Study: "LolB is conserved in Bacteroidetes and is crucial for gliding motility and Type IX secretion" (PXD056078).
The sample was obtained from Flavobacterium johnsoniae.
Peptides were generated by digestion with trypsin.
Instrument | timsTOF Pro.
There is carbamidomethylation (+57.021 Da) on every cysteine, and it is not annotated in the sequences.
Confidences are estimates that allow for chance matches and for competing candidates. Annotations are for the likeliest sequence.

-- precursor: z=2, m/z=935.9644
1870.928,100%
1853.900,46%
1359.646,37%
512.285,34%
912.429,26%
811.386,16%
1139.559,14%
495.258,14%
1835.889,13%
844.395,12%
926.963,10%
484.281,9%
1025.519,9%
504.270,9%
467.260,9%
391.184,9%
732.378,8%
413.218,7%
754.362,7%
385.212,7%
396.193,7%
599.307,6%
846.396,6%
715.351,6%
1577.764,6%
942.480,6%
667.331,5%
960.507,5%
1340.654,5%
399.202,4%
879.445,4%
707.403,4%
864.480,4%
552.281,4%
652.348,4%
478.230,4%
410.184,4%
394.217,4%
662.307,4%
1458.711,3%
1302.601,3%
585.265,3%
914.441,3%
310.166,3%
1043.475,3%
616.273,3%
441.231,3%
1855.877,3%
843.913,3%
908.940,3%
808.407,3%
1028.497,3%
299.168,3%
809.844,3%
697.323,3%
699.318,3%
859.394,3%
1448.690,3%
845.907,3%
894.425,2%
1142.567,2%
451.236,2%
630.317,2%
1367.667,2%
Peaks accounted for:
| m/z | ion |
|---|---|
| 1870.928 | prec |
| 1359.646 | y_12 |
| 512.285 | b_5 |
| 912.429 | y_8 |
| 811.386 | y_7 |
| 1139.559 | y_10 |
| 495.258 | b_5-NH3 |
| 926.963 | prec-H2O++ |
| 1025.519 | y_9 |
| 504.270 | y_4 |
| 391.184 | y_3 |
| 732.378 | b_7 |
| 413.218 | b_4 |
| 754.362 | y_6 |
| 396.193 | b_4-NH3 |
| 715.351 | b_7-NH3 |
| 1577.764 | b_15-H2O |
| 942.480 | b_9-NH3 |
| 667.331 | y_5 |
| 399.202 | internal ANNV |
| 552.281 | b_6-NH3 |
| 1458.711 | y_13 |
| 1302.601 | y_11 |
| 843.913 | y_15++ |
| 299.168 | b_3 |
| 894.425 | y_8-H2O |
| 1367.667 | b_13 |
Proposed sequence: LANNVGYNLTGSYLN[+0.9840]EK [95%]
Modifications: deamidation on N15
Molecular formula: C82H127N21O29
Theoretical neutral mass: 1869.9109 Da
Mass error: +1.8 ppm
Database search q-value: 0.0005
Protein match: TonB-dependent receptor (Fjoh_2248, A5FHN6)
Residues: 396-412
Taxon: Flavobacterium johnsoniae
Residues the ladder does not order: L1-A2, N15-K17